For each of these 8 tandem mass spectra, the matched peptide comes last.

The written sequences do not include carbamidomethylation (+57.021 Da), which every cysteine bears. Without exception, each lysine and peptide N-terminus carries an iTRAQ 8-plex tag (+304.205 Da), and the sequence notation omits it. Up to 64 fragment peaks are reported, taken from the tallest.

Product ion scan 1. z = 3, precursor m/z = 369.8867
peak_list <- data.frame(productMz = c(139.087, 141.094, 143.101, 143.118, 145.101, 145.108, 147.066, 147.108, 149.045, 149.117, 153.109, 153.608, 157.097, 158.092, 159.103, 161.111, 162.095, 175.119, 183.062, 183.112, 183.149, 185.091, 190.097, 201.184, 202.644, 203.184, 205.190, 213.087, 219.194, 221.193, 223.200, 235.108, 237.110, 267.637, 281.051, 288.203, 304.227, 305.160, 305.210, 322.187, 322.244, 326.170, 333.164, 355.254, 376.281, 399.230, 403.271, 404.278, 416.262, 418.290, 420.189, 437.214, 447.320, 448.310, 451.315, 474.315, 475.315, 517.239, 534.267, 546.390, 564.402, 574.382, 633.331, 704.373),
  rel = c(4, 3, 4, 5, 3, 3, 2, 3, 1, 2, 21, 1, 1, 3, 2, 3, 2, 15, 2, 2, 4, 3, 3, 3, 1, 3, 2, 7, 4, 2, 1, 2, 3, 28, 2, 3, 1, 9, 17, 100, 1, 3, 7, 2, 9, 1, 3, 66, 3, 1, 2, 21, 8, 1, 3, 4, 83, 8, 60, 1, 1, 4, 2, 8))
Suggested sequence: VAVPDFR
Confidence: confident, 99%
Runners-up: none in contention
Labelled peaks: 175.12 = y1, 322.19 = y2, 437.21 = y3, 534.27 = y4, 267.64 = y4²⁺, 633.33 = y5, 704.37 = y6, 404.28 = b1, 475.32 = b2, 574.38 = b3, 158.09 = y1-NH3, 305.16 = y2-NH3, 420.19 = y3-NH3, 517.24 = y4-NH3, 447.32 = a2, 546.39 = a3, 185.09 = internal PD-CO, 213.09 = internal PD, 305.21 = whole tag

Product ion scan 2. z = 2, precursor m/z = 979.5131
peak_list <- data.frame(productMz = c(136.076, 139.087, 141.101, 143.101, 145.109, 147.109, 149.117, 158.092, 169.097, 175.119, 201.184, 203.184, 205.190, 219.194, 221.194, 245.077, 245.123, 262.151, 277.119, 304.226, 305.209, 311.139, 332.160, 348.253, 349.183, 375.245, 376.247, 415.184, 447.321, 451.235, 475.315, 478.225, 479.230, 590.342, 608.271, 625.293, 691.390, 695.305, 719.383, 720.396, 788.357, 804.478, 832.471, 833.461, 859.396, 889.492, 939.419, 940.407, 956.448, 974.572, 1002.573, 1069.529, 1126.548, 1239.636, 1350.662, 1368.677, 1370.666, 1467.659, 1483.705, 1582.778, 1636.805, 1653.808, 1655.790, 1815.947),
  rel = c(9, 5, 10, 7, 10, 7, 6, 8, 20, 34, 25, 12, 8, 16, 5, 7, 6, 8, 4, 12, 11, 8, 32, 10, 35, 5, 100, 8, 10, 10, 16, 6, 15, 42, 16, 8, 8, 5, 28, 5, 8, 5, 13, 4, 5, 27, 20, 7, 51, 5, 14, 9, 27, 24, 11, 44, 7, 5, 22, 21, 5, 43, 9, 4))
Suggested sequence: AVDELGLPAYFESSR
Confidence: confident, 99%
Runners-up: none in contention
Labelled peaks: 175.12 = y1, 262.15 = y2, 349.18 = y3, 478.23 = y4, 625.29 = y5, 788.36 = y6, 859.40 = y7, 956.45 = y8, 1069.53 = y9, 1126.55 = y10, 1239.64 = y11, 1368.68 = y12, 1483.71 = y13, 1582.78 = y14, 376.25 = b1, 475.32 = b2, 590.34 = b3, 719.38 = b4, 832.47 = b5, 889.49 = b6, 1002.57 = b7, 158.09 = y1-NH3, 245.12 = y2-NH3, 332.16 = y3-NH3, 608.27 = y5-NH3, 939.42 = y8-NH3, 1350.66 = y12-H2O, 348.25 = a1, 447.32 = a2, 691.39 = a4, 804.48 = a5, 141.10 = internal PA-CO, 169.10 = internal PA, 245.08 = internal DE, 277.12 = internal FE, 311.14 = internal YF, 415.18 = internal DELG, 479.23 = internal PAYF, 695.31 = internal PAYFES, 136.08 = imm Y

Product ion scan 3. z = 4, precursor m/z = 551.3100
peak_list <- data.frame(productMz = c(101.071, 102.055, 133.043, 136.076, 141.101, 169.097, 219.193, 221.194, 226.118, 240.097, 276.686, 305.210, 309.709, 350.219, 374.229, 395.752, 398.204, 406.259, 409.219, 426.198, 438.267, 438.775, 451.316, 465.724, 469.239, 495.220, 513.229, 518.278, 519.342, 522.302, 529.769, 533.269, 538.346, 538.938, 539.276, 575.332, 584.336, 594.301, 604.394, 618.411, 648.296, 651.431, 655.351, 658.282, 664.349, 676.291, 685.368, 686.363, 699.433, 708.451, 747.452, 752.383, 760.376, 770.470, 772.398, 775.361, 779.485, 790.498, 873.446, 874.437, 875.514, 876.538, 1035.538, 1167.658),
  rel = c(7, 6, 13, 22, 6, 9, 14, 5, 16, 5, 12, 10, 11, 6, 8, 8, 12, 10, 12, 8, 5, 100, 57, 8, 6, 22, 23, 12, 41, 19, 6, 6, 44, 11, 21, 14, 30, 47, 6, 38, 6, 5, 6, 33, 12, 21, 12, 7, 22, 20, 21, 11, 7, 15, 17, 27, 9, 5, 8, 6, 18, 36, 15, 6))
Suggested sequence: TLVEQCPTAQAFTK
Confidence: confident, 99%
Runners-up: none in contention
Labelled peaks: 451.32 = y1, 276.69 = y2²⁺, 699.43 = y3, 350.22 = y3²⁺, 770.47 = y4, 1167.66 = y8, 584.34 = y8²⁺, 664.35 = y9²⁺, 406.26 = b1, 519.34 = b2, 618.41 = b3, 747.45 = b4, 875.51 = b5, 1035.54 = b6, 575.33 = y8-H2O²⁺, 655.35 = y9-H2O²⁺, 398.20 = internal PTAQ, 469.24 = internal PTAQA, 101.07 = imm Q, 102.06 = imm E, 133.04 = imm C(cam), 305.21 = whole tag

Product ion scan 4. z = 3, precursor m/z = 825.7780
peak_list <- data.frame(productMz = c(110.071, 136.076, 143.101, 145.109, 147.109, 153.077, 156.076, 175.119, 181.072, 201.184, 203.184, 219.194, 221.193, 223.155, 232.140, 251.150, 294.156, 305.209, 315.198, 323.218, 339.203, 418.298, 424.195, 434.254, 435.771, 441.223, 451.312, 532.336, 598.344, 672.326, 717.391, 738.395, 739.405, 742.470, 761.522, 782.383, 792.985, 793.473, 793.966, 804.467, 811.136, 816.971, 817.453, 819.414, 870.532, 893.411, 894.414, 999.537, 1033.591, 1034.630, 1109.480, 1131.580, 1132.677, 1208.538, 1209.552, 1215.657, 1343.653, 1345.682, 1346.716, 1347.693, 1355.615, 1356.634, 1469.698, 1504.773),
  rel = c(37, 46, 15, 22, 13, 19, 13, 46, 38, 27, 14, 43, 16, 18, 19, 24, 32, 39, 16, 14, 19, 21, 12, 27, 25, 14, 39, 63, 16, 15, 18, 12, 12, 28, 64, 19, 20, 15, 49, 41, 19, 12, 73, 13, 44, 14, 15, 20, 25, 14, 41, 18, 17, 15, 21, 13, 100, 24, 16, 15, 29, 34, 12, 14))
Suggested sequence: GGIPIQYVPDGSGNVAIASEAR
Confidence: fairly confident, 90%
Runners-up: none in contention
Labelled peaks: 175.12 = y1, 717.39 = y7, 1131.58 = y12, 1343.65 = y14, 672.33 = y14²⁺, 532.34 = b3, 742.47 = b5, 870.53 = b6, 1033.59 = b7, 1132.68 = b8, 339.20 = internal PIQ, 136.08 = imm Y

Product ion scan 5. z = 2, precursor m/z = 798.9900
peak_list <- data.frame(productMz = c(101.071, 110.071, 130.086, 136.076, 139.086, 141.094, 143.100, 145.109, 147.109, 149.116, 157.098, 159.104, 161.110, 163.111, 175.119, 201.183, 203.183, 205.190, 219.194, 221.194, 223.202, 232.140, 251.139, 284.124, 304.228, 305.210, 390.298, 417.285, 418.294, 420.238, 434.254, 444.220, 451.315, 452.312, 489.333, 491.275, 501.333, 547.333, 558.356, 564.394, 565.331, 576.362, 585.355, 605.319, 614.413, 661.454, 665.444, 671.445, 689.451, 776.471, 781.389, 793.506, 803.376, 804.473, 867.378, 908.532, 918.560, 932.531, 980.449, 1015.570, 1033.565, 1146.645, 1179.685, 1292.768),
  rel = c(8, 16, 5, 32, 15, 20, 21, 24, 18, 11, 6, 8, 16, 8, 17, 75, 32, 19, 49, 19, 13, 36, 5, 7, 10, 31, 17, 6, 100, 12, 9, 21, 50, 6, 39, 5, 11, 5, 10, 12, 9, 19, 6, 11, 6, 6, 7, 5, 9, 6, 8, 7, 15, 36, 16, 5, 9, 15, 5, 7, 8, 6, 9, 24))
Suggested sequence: LASLDQTLK
Confidence: confident, 99%
Runners-up: none in contention
Labelled peaks: 451.32 = y1, 564.39 = y2, 665.44 = y3, 793.51 = y4, 908.53 = y5, 1179.69 = y8, 418.29 = b1, 489.33 = b2, 576.36 = b3, 689.45 = b4, 804.47 = b5, 932.53 = b6, 1033.57 = b7, 1146.65 = b8, 776.47 = y4-NH3, 558.36 = b3-H2O, 671.45 = b4-H2O, 1015.57 = b7-H2O, 390.30 = a1, 661.45 = a4, 101.07 = imm Q, 305.21 = whole tag

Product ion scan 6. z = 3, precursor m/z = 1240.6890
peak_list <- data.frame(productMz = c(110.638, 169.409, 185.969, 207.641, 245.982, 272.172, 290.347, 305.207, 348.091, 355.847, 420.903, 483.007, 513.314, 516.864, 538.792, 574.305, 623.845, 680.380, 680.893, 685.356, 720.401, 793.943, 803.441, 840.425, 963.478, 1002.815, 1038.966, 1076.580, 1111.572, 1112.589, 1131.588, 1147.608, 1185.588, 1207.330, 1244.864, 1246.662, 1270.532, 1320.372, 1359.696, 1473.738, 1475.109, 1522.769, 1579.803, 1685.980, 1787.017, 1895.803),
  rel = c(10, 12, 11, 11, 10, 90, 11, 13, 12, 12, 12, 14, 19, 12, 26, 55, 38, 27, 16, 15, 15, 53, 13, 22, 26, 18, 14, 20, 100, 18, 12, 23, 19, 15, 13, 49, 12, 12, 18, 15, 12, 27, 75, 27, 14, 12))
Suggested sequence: GCVVGADIAVLNLVITQIGPNTVPGLTDDQIPR
Confidence: fairly confident, 90%
Runners-up: none in contention
Labelled peaks: 272.17 = y2, 513.31 = y4, 1111.57 = y10, 1522.77 = y14, 1579.80 = y15, 720.40 = b4, 963.48 = b7, 1076.58 = b8, 1147.61 = b9, 1246.66 = b10

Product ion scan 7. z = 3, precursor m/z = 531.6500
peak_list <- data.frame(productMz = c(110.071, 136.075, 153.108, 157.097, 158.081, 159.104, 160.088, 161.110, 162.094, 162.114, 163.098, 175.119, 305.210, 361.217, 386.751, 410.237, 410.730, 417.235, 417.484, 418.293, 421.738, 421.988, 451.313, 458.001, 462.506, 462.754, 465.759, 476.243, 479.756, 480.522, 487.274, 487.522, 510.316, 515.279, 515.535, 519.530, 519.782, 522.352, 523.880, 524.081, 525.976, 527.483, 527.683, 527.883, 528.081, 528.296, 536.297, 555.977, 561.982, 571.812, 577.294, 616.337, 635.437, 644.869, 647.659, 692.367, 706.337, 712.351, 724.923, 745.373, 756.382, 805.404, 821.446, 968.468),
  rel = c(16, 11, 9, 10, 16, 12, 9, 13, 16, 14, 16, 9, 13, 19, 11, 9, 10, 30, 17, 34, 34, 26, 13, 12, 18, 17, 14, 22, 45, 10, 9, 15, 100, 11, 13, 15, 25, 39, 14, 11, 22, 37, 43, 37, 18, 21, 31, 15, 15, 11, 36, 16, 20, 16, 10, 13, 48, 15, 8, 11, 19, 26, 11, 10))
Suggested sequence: M[Oxidation]LQQHLAK
Confidence: fairly confident, 90%
Runners-up: none in contention
Labelled peaks: 451.31 = y1, 522.35 = y2, 635.44 = y3, 386.75 = y4²⁺, 821.45 = b4, 479.76 = b5²⁺, 536.30 = b6²⁺, 571.81 = b7²⁺, 510.32 = p-CH4SO³⁺, 525.98 = p-NH3³⁺, 110.07 = imm H, 305.21 = whole tag

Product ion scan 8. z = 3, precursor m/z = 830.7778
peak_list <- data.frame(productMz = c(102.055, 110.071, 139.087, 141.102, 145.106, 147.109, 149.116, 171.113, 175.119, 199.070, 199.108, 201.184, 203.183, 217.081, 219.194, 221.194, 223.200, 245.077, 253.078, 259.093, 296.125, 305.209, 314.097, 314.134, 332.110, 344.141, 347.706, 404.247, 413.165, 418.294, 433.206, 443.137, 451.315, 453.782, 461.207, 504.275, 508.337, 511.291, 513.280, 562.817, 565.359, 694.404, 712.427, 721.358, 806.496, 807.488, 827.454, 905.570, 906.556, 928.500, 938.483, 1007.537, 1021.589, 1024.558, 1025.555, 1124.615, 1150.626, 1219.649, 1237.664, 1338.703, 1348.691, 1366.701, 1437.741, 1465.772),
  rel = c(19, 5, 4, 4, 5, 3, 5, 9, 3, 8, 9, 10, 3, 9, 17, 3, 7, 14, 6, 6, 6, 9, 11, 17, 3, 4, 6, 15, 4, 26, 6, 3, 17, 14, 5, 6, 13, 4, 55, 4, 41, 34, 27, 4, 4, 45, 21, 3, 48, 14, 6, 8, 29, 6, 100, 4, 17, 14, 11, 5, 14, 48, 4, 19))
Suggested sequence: LFELVDESEVPTDFGGK
Confidence: confident, 99%
Runners-up: none in contention
Labelled peaks: 451.32 = y1, 508.34 = y2, 712.43 = y4, 827.45 = y5, 928.50 = y6, 1025.56 = y7, 513.28 = y7²⁺, 1124.62 = y8, 562.82 = y8²⁺, 418.29 = b1, 565.36 = b2, 694.40 = b3, 807.49 = b4, 906.56 = b5, 1021.59 = b6, 1150.63 = b7, 1237.66 = b8, 1366.70 = b9, 1465.77 = b10, 1007.54 = y7-H2O, 504.28 = y7-H2O²⁺, 1219.65 = b8-H2O, 1348.69 = b9-H2O, 1338.70 = a9, 171.11 = internal PT-CO, 199.07 = internal ES-H2O, 199.11 = internal PT, 217.08 = internal ES, 245.08 = internal DE, 296.13 = internal PTD-H2O, 314.10 = internal DES-H2O, 314.13 = internal PTD, 332.11 = internal DES, 344.14 = internal VDE, 102.06 = imm E, 305.21 = whole tag

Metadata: Species sampled: Phaeodactylum tricornutum. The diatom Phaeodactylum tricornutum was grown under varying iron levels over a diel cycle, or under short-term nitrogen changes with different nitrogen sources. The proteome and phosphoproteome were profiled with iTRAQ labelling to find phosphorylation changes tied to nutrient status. For digestion, trypsin was used. Analysis was carried out on LTQ Orbitrap Velos.